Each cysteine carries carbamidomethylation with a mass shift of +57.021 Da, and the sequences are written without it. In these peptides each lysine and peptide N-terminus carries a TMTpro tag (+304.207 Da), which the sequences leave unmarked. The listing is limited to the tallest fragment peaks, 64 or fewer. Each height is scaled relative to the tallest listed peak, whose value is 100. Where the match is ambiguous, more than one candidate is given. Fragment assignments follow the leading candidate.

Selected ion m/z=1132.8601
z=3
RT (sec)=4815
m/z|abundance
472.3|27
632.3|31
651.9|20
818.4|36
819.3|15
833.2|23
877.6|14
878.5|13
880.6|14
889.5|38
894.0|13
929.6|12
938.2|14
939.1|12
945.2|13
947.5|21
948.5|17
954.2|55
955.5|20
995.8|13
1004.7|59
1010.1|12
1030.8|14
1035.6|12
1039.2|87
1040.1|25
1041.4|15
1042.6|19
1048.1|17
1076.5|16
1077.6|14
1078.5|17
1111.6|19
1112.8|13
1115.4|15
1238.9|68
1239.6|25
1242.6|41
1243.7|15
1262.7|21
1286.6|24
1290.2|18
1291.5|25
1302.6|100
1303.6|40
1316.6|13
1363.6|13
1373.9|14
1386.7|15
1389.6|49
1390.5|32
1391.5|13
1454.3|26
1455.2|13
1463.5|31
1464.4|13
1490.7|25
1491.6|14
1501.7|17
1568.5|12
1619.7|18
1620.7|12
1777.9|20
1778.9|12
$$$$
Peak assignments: y4 at 472.3, y5 +C at 632.3, y7 +GE at 818.4, y8 +E at 947.5, y9 +E at 1076.5, y11 +PE at 1302.6, y11^2 at 651.9, y12 +S at 1389.6, y13 +T at 1490.7, y14 +E at 1619.7, b6 at 955.5, b7 +S at 1042.6, b9 +SL at 1242.6, b11 +GS at 1386.7, b12 +D at 1501.7, b14 +YL at 1777.9, b14^2 at 889.5, b15^2 +E at 954.2, b16^2 +T at 1004.7, b17^2 +S at 1048.1, b21^2 at 1290.2, b24^2 +GEC at 1463.5, b26^2 +PL at 1568.5, b8-18 at 1111.6, b14-18^2 at 880.6, b17-18^2 at 1039.2, b24-18^2 at 1454.3, y7 iso1 at 819.3, b8-18 iso1 at 1112.8, b9 iso1 at 1243.7, y11 iso1 at 1303.6, y12 iso1 at 1390.5, y13 iso1 at 1491.6, y14 iso1 at 1620.7, b14 iso1 at 1778.9
Assignment: ISSESFSSLGSDYLETSPEEEGECPLSR
P(correct): 99%
PTMs: only the fixed ones | Formula: C137[13C]7H223N33[15N]2O57S | Theoretical neutral mass: 3395.5523 Da | Precursor mass error: +1.8 ppm | Bond coverage: 15 of 27 | Protein's organism: Homo sapiens | Observed mass: 3395.558 Da

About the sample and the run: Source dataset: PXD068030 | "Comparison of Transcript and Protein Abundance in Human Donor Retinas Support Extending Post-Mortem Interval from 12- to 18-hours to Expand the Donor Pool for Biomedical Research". The sample comes from Homo sapiens. Recorded for this sample: material: retina (macular punch inferior to fovea); mixed in multiplex: post-mortem interval 12 h and 18 h, 7 donors; fraction: high pH fraction 21% acetonitrile. Peptides were generated by digestion with trypsin. Instrument: Orbitrap Eclipse (fragmentation by CID). Expect fragment mass errors of up to 0.5 m/z.